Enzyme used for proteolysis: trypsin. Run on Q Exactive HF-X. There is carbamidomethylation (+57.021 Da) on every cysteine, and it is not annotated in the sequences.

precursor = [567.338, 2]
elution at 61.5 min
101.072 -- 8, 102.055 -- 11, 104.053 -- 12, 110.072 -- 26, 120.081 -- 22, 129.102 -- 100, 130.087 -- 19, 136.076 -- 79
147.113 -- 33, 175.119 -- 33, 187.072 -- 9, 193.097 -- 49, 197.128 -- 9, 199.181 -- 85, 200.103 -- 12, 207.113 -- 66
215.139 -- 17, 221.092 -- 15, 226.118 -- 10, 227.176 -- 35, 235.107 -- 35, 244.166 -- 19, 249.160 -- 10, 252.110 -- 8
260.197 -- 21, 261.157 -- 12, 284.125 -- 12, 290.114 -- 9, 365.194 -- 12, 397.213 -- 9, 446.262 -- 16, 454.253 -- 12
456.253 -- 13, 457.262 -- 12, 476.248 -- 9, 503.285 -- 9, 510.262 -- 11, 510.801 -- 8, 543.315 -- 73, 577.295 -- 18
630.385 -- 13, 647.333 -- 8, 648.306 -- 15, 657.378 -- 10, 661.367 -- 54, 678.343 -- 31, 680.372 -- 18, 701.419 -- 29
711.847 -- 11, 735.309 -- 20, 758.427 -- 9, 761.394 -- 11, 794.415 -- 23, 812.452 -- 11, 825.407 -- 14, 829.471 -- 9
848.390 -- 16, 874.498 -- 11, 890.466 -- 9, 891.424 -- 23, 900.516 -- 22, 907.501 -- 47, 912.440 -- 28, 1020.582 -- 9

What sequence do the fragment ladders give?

Precursor neutral mass is 1132.661 Da (m/z 567.338, charge state 2+).

y ions in order from the C-terminus, measured from water plus a proton (19.018):
y1 147.113: +128.095 = K
y2 260.197: +113.084 = L/I
y 446.262: +186.065 = perhaps W, or A + D, or E + G (order unknown)
y 543.315: +97.053 = P
y 680.372: +137.057 = H
y 794.415: +114.043 = N
y 907.501: +113.086 = L/I
y 1020.582: +113.081 = L/I
From the final y ion to the whole peptide (MH+): 113.09 = L/I

What the steps support is LLLNHP[gap 186.065]LK; they leave the rest open. Read L as L or I.

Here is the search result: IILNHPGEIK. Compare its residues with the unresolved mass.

- GE: calculated 186.064, observed 186.065
The whole peptide comes to 1132.660 Da, against 1132.661 measured.

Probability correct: 99%
Annotated peaks:
m/z 102.055: immonium E
m/z 110.072: immonium H
m/z 129.102: y1-18
m/z 130.087: y1-17
m/z 147.113: y1
m/z 199.181: a2
m/z 227.176: b2
m/z 260.197: y2
m/z 284.125: internal PGE
m/z 365.194: internal LNH
m/z 446.262: y4
m/z 454.253: y8^2
m/z 510.801: y9^2
m/z 543.315: y5
m/z 680.372: y6
m/z 794.415: y7
m/z 890.466: y8-17
m/z 907.501: y8
m/z 1020.582: y9